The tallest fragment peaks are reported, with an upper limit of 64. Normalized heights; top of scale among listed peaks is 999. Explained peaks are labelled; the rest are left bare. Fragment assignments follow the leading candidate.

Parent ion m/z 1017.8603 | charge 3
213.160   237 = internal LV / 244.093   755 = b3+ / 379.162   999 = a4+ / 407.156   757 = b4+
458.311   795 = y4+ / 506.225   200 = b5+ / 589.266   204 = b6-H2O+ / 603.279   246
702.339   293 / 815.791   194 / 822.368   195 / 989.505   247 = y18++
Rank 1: DAGYVTIQILPVDEETNAAPRPQDLVAR, toss-up

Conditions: The sample originates from Microbacterium sp. Sample conditions: strain: HG3. The protease here was trypsin. Instrument = Q Exactive HF.